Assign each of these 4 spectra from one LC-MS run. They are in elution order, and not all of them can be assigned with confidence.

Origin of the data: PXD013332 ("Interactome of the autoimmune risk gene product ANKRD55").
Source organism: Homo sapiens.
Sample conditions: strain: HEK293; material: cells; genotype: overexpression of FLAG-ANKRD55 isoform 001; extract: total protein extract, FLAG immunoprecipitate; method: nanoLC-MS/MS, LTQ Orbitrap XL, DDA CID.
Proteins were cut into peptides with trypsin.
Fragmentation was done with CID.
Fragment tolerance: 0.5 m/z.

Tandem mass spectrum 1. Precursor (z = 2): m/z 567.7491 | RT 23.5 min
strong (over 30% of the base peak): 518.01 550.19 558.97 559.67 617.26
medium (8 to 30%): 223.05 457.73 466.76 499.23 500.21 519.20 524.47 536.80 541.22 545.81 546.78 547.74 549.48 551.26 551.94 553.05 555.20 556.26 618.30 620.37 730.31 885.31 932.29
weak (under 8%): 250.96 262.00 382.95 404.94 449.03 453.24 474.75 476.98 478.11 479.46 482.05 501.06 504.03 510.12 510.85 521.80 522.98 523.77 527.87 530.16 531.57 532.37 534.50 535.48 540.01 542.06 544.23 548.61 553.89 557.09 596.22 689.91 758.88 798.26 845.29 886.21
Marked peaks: b(4) (404.94), y(8)^2 (466.76), b(5)-H2O (500.21), b(5)-H2O isotope (501.06), b(5) (518.01), b(5) isotope (519.20), precursor-H2O^2 (558.97), precursor-NH3^2 (559.67), y(5) (617.26), y(5) isotope (618.30), y(6) (730.31), y(8) (932.29)
Hits:
1. DSSDLPEESR 99%
PTMs: none
Chemical formula: C44H71N13O22
Calculated mass: 1133.4837 Da
From protein: Intraflagellar transport protein 140 homolog (IFT140, Q96RY7)

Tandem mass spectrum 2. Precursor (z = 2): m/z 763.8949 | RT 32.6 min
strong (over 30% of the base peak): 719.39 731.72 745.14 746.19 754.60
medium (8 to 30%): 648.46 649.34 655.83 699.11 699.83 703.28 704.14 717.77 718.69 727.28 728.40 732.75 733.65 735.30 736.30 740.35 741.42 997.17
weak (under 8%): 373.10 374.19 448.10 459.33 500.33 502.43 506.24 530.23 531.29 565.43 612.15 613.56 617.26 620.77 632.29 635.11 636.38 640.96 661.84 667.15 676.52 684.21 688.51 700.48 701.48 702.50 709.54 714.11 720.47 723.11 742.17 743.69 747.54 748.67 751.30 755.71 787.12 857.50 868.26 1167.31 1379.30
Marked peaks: b(6)-H2O (640.96), y(6)-NH3 (723.11), y(6) (740.35), precursor-H2O^2 (754.60), b(7) (787.12), y(7) (868.26), y(8) or b(9) (997.17), y(10) (1167.31)
Hits:
1. M[Oxidation]LVVAEQPLHAM[Oxidation]R 99%
PTMs: oxidation on M1 and oxidation on M12
Chemical formula: C65H111N19O19S2
Calculated mass: 1525.7745 Da
From protein: E3 ubiquitin-protein ligase UBR5 (UBR5, O95071)

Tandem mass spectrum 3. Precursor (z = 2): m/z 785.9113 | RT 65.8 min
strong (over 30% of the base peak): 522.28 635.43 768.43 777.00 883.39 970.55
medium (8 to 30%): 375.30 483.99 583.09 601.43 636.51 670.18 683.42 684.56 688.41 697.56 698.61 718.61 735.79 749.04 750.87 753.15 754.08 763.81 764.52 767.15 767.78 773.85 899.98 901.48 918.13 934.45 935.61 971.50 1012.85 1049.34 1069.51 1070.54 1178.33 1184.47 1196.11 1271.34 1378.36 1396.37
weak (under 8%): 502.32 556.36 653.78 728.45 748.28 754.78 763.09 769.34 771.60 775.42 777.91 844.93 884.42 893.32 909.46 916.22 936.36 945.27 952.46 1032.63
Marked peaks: y(3) (375.30), b(5)-H2O (483.99), b(5) (502.32), y(4) (522.28), b(6) (601.43), y(5) (635.43), y(5) isotope (636.51), b(7)-H2O (670.18), b(7) (688.41), precursor-H2O^2 (777.00), y(7) (883.39), y(7) isotope (884.42), b(9) (936.36), y(8)-H2O (952.46), y(8) (970.55), y(8) isotope (971.50), b(10) (1049.34), y(9) (1069.51), y(9) isotope (1070.54), y(10) (1184.47), y(11) (1271.34)
Hits:
1. VSLSDVSTFLM[Oxidation]SLR 99%
PTMs: oxidation on M11
Chemical formula: C68H115N17O23S
Calculated mass: 1569.8072 Da
From protein: tRNA (guanosine(18)-2'-O)-methyltransferase TARBP1 (TARBP1, Q13395)

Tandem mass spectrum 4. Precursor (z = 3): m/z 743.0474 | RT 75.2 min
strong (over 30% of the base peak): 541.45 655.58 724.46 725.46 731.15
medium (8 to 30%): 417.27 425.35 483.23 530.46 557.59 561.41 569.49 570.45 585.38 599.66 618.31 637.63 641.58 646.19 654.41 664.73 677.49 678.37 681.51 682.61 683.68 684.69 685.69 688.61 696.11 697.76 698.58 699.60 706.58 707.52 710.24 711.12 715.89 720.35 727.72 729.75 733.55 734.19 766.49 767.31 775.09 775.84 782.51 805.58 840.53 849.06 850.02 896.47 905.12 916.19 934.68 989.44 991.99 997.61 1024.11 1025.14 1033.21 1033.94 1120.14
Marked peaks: none made
Hits: unidentified